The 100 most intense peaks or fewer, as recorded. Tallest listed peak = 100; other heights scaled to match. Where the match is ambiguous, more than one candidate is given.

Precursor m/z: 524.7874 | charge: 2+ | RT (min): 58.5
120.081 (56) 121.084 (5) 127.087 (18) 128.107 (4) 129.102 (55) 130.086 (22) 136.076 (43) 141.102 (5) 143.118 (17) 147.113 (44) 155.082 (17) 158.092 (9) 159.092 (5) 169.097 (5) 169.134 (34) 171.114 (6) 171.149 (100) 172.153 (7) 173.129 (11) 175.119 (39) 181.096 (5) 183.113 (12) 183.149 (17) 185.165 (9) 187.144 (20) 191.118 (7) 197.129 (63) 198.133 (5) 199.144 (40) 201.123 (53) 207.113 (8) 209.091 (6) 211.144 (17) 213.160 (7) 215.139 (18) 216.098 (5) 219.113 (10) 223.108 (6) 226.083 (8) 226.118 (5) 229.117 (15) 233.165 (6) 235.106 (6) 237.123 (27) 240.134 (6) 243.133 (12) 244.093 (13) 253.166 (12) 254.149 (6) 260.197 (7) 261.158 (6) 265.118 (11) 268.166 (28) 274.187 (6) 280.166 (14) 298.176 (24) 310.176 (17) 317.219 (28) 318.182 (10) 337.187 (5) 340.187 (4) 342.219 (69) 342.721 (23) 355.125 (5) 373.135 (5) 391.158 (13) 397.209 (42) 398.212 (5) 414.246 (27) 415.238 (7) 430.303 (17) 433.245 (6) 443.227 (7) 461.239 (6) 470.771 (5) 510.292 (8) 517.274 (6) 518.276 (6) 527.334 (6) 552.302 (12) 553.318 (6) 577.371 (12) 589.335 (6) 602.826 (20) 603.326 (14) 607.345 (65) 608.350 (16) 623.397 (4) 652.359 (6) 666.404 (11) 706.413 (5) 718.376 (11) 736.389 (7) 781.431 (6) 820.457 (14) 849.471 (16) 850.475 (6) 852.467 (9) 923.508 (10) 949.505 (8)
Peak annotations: 147.113 = y1+ +K; 260.197 = y2+ +L; 317.219 = y3+ +G; 430.303 = y4+ +L; 577.371 = y5+ +F; 706.413 = y6+ +E; 820.457 = y7+ +N; 949.505 = y8+ +E; 229.117 = b2+ +VE; 129.102 = y1-H2O+; 130.086 = y1-NH3+; 201.123 = a2+; 120.081 = F immonium; 121.084 = F immonium M+1
Putative peptide: VENEFLGLK
Match confidence: 0.99
Chemical formula: C48H77N11O15; Theoretical neutral mass: 1047.5601 Da; Mass error: +0.2 ppm; Bond coverage: 8 of 8; Protein: Galactokinase (galK, Q73KK6); Taxon: Treponema denticola; Precursor neutral mass: 1047.560 Da; Order taken from the database: none

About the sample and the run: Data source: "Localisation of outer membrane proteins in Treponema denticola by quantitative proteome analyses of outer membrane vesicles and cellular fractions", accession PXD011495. The sample originates from Treponema denticola ATCC 35405. Experimental condition: strain: ATCC 35405. Proteins were cut into peptides with trypsin. Data acquired on Q Exactive.